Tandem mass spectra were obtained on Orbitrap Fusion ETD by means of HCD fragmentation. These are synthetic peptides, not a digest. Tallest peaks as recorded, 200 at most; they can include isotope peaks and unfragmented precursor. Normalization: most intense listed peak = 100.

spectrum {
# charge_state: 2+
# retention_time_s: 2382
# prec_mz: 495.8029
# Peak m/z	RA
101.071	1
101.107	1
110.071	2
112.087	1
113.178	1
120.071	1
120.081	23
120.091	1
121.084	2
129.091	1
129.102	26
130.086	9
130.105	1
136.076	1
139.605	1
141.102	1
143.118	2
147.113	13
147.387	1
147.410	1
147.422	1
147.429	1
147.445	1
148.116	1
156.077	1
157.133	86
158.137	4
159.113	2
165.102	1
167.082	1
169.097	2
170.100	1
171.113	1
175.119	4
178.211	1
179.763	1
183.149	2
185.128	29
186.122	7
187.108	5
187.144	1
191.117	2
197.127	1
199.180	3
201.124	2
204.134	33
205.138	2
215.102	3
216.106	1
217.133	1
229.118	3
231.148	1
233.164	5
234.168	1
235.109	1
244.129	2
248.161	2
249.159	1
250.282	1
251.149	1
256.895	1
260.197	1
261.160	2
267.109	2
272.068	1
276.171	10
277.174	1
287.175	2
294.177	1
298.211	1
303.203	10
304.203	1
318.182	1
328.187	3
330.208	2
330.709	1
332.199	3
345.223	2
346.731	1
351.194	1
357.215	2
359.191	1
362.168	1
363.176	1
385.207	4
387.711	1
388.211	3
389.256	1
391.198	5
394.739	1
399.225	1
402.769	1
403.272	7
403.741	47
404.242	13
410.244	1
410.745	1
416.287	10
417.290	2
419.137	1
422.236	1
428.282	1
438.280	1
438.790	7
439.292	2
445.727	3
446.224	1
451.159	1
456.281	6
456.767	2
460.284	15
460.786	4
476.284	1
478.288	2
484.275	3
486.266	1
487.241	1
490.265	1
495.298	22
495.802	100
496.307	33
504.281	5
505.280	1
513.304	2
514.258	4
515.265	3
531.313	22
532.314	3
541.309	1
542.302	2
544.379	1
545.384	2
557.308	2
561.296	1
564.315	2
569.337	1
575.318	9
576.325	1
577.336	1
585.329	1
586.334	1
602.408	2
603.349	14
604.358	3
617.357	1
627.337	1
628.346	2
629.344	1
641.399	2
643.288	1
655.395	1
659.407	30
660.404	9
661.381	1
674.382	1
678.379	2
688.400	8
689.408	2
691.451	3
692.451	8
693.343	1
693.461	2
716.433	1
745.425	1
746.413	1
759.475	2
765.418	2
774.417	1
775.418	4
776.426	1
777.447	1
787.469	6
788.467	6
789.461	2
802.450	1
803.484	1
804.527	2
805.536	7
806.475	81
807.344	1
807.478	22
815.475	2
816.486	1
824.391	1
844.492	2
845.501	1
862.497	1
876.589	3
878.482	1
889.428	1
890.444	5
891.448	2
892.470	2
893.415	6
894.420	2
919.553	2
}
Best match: AIFKDLVGK 99%
Mods: none
Molecular formula: C47H79N11O12
Share of listed intensity explained: 76%
Bonds covered: 8 of 8
Observed mass: 989.591 Da
Termini: one end was not made by the enzyme
Order taken from the database: none
Matched peaks:
mz,ion
147.113,y1
204.134,y2
303.203,y3
416.287,y4
531.313,y5
659.407,y6
330.208,y6^2+
806.475,y7
403.741,y7^2+
919.553,y8
185.128,b2
332.199,b3
575.318,b5
688.400,b6
787.469,b7
844.492,b8
129.102,y1-H2O
130.086,y1-NH3
186.122,y2-H2O
187.108,y2-NH3
513.304,y5-H2O
641.399,y6-H2O
788.467,y7-H2O
394.739,y7-H2O^2+
557.308,b5-H2O
157.133,a2
660.404,a6
759.475,a7
816.486,a8
495.802,precursor^2+
201.124,int(DL-CO)
229.118,int(DL)
233.164,int(IF-CO)
244.129,int(KD)
261.160,int(IF)
276.171,int(FK)
328.187,int(DLV)
357.215,int(KDL)
385.207,int(DLVG)
389.256,int(IFK)
391.198,int(FKD)
456.281,int(KDLV)
504.281,int(IFKD)
101.107,K immonium
120.081,F immonium
121.084,F immonium isotope
130.105,y1-H2O isotope
158.137,a2 isotope
205.138,y2 isotope
234.168,int(IF-CO) isotope
277.174,int(FK) isotope
304.203,y3 isotope
330.709,y6^2+ isotope
404.242,y7^2+ isotope
417.290,y4 isotope
496.307,precursor^2+ isotope
505.280,int(IFKD) isotope
532.314,y5 isotope
576.325,b5 isotope
689.408,b6 isotope
789.461,y7-H2O isotope
807.478,y7 isotope
845.501,b8 isotope